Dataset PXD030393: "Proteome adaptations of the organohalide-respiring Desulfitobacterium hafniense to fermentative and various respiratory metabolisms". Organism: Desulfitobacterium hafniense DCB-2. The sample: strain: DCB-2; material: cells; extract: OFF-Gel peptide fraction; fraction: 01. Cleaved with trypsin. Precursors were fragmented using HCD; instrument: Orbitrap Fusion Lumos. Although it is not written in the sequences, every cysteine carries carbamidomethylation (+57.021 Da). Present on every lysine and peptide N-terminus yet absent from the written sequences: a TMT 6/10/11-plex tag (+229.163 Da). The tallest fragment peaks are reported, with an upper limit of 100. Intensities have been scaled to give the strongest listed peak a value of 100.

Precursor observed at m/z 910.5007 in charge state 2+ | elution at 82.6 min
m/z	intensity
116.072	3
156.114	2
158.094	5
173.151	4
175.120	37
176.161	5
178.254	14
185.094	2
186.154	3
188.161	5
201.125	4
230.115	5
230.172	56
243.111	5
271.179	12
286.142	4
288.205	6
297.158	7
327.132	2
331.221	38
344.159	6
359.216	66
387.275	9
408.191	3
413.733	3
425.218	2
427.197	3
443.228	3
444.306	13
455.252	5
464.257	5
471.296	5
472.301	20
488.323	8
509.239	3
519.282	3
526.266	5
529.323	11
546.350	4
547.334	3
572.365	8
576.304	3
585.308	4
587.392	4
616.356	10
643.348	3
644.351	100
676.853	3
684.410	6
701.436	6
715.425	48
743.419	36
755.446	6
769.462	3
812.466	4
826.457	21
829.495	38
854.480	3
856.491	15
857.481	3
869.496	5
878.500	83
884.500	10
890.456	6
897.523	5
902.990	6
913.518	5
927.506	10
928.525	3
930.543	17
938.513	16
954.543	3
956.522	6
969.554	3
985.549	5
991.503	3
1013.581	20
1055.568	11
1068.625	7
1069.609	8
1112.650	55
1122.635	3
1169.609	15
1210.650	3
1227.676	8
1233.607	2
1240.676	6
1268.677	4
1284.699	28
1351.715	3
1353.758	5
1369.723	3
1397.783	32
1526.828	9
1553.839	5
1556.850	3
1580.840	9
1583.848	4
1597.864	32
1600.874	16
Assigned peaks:
m/z 158.094: y1-17
m/z 175.120: y1
m/z 230.172: whole tag
m/z 271.179: y2-17
m/z 286.142: LGD internal
m/z 288.205: y2
m/z 331.221: a1
m/z 344.159: TQN internal
m/z 359.216: b1
m/z 387.275: y3
m/z 443.228: TQNV internal
m/z 444.306: a2
m/z 471.296: y4-17
m/z 472.301: b2
m/z 488.323: y4
m/z 529.323: b3
m/z 587.392: y5
m/z 616.356: a4
m/z 644.351: b4
m/z 684.410: y6-17
m/z 701.436: y6
m/z 715.425: a5
m/z 743.419: b5
m/z 812.466: y7-17
m/z 826.457: b6-64
m/z 829.495: y7
m/z 878.500: precursor-64^2
m/z 890.456: b6
m/z 913.518: y8-17
m/z 927.506: b7-64
m/z 930.543: y8
m/z 991.503: b7
m/z 1013.581: y9-64
m/z 1055.568: b8-64
m/z 1112.650: y10-64
m/z 1169.609: b9-64
m/z 1227.676: y11-64
m/z 1233.607: b9
m/z 1268.677: b10-64
m/z 1284.699: y12-64
m/z 1369.723: b11-64
m/z 1397.783: y13-64
Suggested sequence: ELGDVM[Oxidation]TQNVTVIR, probability 0.99
Modified residues: oxidation on M6; Formula: C74[13C]4H135N20[15N]O26S; Monoisotopic mass: 1818.9712 Da; Precursor mass error: +8.6 ppm; Species: Desulfitobacterium hafniense; Measured neutral mass: 1818.987 Da; Order not shown by the fragments: none